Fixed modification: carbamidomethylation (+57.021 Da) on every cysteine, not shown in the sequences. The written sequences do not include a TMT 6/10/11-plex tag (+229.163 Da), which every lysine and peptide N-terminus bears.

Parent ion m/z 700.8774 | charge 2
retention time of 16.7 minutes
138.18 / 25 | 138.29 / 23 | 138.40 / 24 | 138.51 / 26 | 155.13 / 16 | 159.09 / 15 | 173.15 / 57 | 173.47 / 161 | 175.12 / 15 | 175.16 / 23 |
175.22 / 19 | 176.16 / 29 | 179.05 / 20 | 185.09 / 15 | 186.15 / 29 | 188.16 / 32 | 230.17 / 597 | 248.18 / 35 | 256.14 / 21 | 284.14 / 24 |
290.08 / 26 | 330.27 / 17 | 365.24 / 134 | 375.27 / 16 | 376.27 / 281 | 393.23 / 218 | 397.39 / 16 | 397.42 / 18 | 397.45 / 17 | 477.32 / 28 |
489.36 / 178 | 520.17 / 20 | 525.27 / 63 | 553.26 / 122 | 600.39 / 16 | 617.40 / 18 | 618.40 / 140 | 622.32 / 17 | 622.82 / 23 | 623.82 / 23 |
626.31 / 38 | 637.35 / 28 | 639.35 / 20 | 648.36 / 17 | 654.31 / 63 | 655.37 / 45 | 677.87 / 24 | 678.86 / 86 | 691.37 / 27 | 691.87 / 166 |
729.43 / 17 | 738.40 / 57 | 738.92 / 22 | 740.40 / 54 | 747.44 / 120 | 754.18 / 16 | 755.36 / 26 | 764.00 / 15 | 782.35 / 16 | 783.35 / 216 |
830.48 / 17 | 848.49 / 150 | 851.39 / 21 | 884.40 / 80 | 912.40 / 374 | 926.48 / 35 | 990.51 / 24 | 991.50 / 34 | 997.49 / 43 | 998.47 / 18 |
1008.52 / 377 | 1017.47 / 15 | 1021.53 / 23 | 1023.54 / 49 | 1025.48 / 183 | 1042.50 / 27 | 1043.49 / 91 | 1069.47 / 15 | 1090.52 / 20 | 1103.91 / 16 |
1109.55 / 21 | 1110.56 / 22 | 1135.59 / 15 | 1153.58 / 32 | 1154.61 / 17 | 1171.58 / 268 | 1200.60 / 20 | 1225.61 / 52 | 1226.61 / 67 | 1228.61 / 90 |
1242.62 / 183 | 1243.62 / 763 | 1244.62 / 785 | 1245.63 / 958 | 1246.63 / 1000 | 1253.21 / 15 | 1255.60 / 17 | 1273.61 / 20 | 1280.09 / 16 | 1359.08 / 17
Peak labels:
- 376.27: y1
- 489.36: y2
- 618.40: y3
- 747.44: y4
- 848.49: y5
- 1008.52: y6
- 393.23: b1
- 553.26: b2
- 654.31: b3
- 783.35: b4
- 912.40: b5
- 1025.48: b6
- 600.39: y3-H2O
- 729.43: y4-H2O
- 830.48: y5-H2O
- 990.51: y6-H2O
- 991.50: y6-NH3
- 365.24: a1
- 525.27: a2
- 626.31: a3
- 755.36: a4
- 884.40: a5
- 997.49: a6
- 691.87: p-H2O^2
- 520.17: internal-CTEE
- 230.17: tag ion
Suggested sequence: YCTEELK (confidence 99%)
PTMs: only the fixed ones
Chemical formula: C56[13C]8H103N11[15N]2O19S
Theoretical neutral mass: 1399.7423 Da
Precursor mass error: -1.5 ppm
Matched intensity: 38%
Backbone bonds with an ion: 6 of 6
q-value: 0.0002
From protein: Meiotically up-regulated protein Msb1/Mug8 domain-containing protein (CTHT_0057410, G0SCJ0)
Organism: Chaetomium thermophilum
Measured neutral mass: 1399.740 Da
Order not fixed by the main ion series: none

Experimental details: Organism of origin: Thermochaetoides thermophila. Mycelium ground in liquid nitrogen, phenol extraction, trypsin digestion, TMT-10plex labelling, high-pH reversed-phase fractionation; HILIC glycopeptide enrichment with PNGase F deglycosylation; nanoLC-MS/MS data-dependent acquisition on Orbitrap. The sample: strain: CGMCC 3.17990; material: mycelium; medium: CCM medium; time: 3 days growth; temperature: 30, 50 and 55 °C mixed in one TMT set; fraction: 10. Cleavage enzyme: trypsin. How were the spectra acquired? On Q Exactive Plus, using HCD.